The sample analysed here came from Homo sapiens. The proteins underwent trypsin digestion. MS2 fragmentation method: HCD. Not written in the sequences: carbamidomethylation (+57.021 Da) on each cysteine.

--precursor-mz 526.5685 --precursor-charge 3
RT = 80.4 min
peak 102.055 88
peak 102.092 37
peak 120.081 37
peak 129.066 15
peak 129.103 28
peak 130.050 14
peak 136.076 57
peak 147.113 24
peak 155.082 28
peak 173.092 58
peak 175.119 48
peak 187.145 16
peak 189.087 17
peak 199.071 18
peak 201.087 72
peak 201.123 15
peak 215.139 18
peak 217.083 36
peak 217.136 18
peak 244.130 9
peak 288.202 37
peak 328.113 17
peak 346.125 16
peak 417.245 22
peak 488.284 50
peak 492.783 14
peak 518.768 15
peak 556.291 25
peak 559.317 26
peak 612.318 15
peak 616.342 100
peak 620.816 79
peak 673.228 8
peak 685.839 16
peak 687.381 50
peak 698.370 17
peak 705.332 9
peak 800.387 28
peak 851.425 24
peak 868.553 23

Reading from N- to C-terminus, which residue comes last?
Arginine (R).

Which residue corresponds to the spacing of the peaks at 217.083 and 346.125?
gap=129.042; residue=glutamate (E); residue mass=129.043

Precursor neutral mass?
1576.684 Da, from (m/z − 1.00728) × 3.

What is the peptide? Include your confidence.
ESESEEAEAGAAELR, 99%

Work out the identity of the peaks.
y1 +R at 175.12, y2 +L at 288.20, y3 +E at 417.25, y4 +A at 488.28, y5 +A at 559.32, y6 +G at 616.34, y7 +A at 687.38, b2 +ES at 217.08, b3 +E at 346.13, b2-H2O at 199.07, b3-H2O at 328.11, b6-H2O at 673.23, a1 at 102.06, a2 at 189.09, internal-AG at 129.07, internal-EA-CO at 173.09, internal-EA at 201.09